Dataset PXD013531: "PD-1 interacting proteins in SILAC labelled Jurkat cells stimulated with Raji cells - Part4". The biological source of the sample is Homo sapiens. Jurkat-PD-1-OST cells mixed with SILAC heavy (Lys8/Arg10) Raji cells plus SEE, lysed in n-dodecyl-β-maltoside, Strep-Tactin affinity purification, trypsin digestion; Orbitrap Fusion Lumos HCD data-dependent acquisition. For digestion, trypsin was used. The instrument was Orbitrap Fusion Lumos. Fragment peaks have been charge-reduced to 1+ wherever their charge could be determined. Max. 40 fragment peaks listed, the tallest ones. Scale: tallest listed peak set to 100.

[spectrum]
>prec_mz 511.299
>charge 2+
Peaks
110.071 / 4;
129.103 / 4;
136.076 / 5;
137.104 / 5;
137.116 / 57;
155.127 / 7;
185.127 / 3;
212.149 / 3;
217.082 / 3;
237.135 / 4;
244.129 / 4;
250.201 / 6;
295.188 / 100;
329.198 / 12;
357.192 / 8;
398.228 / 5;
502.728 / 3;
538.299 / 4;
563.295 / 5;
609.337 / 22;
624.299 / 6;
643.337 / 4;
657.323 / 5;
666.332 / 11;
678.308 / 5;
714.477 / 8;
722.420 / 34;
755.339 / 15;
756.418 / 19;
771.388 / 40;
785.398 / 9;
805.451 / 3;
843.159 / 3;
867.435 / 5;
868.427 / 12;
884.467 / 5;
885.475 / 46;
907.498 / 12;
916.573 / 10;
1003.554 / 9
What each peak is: {"885.475": "y8", "722.420": "y7", "609.337": "y6", "136.076": "immonium Y", "538.299": "y5", "185.127": "y1"}
Best match: K(+8)YIAAQGPR(+10) (very high)
Modifications: a heavy SILAC label on K1 and a heavy SILAC label on R9; Formula: C33[13C]12H74N8[15N]6O12; Theoretical neutral mass: 1020.5835 Da; Cleavages seen: 5 of 8; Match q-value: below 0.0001; Protein: Receptor-type tyrosine-protein phosphatase C (PTPRC, P08575); Residues: 721-729; Species: Homo sapiens; Order not shown by the fragments: A5-P8